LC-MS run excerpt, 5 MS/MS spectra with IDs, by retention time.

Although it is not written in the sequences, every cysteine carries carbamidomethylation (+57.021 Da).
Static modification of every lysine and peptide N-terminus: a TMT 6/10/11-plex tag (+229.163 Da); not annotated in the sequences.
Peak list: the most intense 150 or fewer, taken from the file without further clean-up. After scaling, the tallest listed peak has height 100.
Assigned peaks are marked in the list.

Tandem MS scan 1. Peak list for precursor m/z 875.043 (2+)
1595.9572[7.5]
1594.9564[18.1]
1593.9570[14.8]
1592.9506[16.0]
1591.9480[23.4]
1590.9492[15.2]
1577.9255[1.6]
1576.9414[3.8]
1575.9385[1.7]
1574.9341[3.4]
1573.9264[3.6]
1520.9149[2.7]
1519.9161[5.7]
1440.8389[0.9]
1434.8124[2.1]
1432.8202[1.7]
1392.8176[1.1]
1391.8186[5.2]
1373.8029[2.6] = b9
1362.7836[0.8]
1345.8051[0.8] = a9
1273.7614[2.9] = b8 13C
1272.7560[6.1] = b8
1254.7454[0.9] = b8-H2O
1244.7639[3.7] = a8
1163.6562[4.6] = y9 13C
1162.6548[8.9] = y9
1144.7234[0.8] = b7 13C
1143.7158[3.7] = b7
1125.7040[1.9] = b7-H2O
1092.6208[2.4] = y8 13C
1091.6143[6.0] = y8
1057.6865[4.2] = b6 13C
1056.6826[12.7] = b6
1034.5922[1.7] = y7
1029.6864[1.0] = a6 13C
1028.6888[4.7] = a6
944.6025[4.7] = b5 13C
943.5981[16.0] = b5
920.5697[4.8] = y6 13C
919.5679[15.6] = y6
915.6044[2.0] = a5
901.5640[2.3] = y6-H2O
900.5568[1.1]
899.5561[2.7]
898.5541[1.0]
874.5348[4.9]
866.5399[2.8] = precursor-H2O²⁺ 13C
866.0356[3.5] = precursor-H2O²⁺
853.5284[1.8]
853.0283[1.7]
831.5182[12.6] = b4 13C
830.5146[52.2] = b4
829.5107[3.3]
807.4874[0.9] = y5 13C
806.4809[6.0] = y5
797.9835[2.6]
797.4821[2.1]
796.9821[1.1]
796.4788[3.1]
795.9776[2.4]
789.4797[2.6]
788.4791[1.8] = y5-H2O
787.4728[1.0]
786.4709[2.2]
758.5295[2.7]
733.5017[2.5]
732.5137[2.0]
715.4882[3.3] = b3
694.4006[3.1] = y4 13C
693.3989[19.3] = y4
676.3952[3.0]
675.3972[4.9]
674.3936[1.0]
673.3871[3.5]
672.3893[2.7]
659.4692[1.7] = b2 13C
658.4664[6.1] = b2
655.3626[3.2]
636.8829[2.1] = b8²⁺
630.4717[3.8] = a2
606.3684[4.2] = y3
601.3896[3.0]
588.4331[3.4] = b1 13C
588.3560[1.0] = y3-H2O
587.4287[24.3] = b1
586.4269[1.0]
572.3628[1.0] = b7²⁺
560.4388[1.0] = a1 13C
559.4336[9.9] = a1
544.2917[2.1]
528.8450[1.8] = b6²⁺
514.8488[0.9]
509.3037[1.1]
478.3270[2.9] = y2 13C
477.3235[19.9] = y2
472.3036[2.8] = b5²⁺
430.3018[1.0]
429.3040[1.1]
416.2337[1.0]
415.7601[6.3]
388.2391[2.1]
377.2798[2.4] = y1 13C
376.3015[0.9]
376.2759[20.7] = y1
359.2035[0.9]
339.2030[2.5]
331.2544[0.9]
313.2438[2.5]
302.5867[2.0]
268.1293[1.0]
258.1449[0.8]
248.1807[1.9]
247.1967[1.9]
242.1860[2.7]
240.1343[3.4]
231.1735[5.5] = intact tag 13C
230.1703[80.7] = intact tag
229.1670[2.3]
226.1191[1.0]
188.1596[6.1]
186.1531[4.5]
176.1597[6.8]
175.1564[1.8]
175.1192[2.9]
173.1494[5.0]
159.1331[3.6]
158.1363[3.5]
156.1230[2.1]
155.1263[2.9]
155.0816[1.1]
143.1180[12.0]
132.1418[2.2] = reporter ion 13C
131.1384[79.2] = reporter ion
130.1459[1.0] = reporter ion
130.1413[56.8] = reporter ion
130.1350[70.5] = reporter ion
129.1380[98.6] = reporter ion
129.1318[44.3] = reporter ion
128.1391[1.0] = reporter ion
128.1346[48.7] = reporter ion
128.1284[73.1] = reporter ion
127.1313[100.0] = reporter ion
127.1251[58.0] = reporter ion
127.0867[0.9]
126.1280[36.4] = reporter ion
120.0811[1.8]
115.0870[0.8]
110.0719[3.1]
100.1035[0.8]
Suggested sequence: KAGDLISETK
Match probability: 99%

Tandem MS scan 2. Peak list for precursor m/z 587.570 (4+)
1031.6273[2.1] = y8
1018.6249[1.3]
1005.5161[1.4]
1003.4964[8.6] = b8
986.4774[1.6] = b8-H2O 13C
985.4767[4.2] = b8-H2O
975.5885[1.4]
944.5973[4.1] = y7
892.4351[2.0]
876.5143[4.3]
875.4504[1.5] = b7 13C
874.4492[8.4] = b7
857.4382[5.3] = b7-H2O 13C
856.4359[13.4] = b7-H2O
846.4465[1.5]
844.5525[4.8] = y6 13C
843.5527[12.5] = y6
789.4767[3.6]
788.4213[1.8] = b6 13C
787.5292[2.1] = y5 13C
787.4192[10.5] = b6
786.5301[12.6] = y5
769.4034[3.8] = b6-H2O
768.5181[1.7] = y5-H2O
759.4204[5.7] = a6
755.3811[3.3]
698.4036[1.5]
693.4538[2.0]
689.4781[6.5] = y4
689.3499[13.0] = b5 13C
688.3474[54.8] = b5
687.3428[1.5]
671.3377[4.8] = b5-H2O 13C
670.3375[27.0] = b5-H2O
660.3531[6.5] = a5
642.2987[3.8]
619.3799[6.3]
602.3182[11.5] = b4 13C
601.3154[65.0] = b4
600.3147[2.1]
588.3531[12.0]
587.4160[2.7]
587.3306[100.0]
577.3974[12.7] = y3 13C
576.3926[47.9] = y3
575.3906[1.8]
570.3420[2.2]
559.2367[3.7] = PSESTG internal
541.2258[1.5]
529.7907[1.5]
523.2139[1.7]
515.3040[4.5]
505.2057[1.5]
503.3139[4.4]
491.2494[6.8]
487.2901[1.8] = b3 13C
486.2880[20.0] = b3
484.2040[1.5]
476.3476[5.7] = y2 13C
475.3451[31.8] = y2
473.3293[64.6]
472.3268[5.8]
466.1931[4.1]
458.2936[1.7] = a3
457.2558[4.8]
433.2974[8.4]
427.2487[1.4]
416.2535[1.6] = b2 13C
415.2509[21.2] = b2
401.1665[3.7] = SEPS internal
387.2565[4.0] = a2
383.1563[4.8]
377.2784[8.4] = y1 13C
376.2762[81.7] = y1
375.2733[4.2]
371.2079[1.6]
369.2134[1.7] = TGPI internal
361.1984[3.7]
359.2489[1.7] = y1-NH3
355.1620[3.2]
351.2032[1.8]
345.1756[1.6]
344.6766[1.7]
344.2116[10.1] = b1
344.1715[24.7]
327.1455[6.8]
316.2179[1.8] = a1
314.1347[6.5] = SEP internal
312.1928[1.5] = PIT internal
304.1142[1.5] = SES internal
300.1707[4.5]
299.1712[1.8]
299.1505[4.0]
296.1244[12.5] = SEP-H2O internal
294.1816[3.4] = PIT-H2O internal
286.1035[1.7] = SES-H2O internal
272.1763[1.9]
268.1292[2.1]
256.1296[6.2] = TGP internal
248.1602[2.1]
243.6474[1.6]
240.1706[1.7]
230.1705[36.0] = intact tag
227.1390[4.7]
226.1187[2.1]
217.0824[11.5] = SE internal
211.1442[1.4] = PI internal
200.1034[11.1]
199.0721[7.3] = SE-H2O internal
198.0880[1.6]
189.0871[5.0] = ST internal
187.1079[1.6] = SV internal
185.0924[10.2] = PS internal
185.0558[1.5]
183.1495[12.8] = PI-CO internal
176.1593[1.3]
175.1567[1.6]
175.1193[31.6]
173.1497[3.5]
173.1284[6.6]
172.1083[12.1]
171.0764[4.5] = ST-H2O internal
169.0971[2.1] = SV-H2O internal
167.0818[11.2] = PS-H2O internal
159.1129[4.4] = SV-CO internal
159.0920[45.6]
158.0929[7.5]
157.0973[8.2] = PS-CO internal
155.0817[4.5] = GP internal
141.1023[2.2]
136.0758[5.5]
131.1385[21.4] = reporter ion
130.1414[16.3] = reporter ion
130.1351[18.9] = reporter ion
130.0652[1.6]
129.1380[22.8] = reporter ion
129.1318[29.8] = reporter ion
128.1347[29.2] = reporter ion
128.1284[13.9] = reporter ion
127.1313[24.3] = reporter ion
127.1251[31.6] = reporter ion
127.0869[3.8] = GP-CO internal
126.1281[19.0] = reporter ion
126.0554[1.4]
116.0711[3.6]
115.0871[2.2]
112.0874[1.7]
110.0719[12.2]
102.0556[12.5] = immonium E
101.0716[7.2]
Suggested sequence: NAADSVSEPSESTGPITVK
Match probability: 99%

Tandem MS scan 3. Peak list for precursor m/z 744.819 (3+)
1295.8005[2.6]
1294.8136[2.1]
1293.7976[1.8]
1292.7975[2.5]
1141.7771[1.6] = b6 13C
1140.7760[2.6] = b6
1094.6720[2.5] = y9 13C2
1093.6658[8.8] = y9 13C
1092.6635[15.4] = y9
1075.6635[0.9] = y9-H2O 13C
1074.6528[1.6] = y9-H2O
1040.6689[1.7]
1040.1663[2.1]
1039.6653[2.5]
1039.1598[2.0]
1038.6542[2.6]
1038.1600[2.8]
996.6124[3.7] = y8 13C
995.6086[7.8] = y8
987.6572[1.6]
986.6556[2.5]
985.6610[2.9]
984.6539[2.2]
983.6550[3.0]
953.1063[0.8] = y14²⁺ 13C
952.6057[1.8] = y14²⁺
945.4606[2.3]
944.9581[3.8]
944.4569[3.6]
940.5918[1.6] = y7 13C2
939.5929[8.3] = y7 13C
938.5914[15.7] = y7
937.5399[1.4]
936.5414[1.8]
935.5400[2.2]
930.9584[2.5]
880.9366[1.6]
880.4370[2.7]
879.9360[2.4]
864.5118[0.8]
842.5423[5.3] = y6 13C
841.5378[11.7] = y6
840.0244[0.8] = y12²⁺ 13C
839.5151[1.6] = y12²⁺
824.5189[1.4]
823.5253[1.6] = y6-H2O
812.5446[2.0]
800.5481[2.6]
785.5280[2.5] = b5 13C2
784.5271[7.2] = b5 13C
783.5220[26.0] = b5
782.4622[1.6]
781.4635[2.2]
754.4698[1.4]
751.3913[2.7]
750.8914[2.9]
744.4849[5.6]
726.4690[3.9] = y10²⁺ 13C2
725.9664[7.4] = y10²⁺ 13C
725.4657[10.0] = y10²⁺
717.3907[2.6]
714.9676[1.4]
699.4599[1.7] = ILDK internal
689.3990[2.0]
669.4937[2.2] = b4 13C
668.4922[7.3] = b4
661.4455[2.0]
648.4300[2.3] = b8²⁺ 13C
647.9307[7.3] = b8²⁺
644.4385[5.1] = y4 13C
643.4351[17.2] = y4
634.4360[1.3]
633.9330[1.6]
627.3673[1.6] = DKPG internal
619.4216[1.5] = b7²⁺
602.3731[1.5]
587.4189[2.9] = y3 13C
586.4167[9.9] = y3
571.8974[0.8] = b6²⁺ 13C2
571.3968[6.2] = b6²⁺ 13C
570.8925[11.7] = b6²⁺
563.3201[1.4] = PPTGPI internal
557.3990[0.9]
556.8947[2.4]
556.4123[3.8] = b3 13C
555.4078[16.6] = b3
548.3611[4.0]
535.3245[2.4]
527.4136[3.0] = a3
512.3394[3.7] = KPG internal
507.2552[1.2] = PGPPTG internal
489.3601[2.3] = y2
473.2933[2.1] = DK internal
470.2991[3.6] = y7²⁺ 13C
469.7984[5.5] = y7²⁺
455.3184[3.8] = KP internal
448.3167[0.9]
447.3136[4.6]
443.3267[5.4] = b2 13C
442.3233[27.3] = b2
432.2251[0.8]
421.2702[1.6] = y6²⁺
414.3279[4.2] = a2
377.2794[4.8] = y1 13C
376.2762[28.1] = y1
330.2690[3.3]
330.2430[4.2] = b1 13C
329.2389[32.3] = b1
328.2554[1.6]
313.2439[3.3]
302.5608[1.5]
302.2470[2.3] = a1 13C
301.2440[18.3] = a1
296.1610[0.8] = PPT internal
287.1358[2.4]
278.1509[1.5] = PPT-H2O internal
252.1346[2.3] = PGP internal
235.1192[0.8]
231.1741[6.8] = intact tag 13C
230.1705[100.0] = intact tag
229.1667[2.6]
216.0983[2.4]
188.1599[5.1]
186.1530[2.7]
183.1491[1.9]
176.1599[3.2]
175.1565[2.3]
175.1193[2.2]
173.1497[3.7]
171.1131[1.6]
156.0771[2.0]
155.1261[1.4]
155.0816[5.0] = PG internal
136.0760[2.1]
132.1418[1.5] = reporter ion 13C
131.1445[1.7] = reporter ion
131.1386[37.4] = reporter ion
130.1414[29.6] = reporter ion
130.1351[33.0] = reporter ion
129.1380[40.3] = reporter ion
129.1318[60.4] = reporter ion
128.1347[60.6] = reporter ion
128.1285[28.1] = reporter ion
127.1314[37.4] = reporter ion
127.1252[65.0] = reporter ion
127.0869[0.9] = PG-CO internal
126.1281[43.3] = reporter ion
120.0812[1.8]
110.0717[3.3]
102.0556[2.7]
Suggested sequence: VIILDKPGPPTGPIK
Match probability: 99%

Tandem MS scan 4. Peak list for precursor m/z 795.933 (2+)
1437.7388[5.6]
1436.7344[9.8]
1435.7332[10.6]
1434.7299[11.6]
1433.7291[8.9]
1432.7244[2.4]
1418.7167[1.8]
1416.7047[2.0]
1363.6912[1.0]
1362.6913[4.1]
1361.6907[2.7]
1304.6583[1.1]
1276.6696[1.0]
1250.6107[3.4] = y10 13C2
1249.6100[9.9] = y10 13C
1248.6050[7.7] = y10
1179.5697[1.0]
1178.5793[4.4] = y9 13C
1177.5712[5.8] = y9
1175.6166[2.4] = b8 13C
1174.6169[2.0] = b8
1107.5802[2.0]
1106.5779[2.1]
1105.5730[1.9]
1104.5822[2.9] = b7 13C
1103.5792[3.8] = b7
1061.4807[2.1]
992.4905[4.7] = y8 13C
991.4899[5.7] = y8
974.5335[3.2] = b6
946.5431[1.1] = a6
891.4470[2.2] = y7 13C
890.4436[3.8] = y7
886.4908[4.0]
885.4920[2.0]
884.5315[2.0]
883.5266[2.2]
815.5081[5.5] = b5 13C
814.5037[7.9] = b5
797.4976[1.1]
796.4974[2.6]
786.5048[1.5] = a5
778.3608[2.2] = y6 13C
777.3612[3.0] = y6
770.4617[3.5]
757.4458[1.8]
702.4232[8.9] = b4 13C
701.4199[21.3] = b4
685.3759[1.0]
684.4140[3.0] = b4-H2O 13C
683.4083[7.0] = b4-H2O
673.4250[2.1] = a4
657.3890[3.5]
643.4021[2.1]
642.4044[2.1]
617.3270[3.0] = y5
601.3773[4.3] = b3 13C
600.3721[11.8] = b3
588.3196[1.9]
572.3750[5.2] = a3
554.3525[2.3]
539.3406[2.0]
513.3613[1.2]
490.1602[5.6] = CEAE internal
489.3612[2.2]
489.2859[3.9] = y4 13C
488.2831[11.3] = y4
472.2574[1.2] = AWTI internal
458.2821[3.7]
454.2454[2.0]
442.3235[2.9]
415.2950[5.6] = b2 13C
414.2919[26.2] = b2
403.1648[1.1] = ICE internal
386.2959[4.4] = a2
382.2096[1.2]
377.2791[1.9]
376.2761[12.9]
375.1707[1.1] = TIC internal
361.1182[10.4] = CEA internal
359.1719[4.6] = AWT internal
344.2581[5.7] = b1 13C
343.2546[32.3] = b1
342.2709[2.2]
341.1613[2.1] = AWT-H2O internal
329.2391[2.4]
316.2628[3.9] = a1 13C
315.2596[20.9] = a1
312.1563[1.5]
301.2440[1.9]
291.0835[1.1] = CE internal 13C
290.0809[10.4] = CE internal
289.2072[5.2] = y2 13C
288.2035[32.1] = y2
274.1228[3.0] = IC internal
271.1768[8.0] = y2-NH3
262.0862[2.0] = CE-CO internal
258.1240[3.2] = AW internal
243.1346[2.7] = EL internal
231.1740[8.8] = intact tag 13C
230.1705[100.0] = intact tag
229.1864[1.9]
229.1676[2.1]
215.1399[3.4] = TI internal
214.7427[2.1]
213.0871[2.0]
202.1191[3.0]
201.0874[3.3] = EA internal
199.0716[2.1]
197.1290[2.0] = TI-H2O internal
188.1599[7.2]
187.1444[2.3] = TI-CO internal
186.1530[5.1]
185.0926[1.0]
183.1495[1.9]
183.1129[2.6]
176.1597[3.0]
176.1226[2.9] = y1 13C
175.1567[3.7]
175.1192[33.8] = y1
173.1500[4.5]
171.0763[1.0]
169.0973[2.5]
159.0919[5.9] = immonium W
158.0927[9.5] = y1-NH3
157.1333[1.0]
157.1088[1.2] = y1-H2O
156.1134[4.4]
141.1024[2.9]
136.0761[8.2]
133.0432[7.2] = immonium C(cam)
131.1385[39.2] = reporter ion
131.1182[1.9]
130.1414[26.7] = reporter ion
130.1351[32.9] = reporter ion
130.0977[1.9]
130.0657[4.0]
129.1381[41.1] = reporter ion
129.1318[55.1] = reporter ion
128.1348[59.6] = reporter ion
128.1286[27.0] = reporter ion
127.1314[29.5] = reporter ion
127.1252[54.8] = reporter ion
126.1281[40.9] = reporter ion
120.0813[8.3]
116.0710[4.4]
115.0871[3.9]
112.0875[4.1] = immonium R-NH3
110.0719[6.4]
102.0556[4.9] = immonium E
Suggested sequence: LAWTICEAELR
Match probability: 99%

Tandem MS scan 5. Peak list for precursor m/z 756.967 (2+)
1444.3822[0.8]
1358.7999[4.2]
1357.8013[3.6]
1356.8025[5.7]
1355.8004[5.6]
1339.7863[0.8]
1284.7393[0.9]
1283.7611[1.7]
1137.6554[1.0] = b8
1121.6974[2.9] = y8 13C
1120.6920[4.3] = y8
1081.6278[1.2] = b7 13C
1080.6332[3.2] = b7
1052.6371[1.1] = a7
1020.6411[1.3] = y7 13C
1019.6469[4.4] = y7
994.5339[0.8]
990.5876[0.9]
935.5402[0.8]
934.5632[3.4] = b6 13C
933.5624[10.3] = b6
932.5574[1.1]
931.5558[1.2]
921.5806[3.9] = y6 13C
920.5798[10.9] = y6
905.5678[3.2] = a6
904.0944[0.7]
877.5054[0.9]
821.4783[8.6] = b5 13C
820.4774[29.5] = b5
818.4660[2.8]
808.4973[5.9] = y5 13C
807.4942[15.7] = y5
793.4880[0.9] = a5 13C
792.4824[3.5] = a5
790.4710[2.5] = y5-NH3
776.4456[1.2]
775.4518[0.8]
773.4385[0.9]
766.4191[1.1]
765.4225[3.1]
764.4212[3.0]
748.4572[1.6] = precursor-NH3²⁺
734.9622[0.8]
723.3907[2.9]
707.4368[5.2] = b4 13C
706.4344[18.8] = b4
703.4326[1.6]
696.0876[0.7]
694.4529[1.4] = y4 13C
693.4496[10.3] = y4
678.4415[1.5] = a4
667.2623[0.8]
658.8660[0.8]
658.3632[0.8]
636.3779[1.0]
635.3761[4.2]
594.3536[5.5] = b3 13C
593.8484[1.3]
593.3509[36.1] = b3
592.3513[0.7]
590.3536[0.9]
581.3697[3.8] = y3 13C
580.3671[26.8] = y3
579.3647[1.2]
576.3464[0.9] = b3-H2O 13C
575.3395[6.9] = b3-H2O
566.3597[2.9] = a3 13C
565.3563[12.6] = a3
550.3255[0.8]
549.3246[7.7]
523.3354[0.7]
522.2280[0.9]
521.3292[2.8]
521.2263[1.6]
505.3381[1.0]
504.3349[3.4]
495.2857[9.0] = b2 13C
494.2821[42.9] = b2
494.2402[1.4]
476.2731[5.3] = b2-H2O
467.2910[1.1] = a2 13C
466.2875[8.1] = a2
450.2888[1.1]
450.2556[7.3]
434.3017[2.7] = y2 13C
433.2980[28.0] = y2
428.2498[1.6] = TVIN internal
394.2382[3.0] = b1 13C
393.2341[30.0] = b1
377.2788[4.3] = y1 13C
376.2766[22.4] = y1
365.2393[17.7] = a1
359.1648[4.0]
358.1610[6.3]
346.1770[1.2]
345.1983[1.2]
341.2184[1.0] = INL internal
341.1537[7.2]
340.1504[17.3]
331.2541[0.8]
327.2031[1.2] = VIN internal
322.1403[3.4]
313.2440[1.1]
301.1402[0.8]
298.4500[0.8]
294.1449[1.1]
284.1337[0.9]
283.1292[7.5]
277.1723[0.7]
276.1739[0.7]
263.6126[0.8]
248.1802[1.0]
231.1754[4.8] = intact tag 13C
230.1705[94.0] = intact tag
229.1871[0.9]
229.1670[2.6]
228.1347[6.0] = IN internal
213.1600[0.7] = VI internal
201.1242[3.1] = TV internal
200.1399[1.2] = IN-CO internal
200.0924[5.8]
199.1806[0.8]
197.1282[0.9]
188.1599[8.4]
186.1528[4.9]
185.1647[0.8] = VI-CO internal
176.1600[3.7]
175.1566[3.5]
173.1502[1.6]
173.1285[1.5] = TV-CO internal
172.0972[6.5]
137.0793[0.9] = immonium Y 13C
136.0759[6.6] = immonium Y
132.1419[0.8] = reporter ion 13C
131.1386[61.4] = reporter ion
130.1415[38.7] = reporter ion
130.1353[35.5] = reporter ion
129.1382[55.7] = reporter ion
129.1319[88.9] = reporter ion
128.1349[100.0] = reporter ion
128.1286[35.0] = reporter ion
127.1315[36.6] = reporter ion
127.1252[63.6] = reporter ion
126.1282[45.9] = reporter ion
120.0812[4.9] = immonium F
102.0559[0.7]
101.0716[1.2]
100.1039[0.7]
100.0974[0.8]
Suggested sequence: YTVINLFGK
Match probability: 99%

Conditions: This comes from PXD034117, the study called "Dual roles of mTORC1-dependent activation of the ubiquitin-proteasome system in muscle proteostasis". The sample originates from Mus musculus. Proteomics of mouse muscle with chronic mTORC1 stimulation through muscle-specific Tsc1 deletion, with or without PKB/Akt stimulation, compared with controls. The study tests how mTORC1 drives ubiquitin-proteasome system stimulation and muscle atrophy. Experimental condition: material: skeletal muscle. Proteolysis: trypsin. The instrument in this experiment was Q Exactive HF.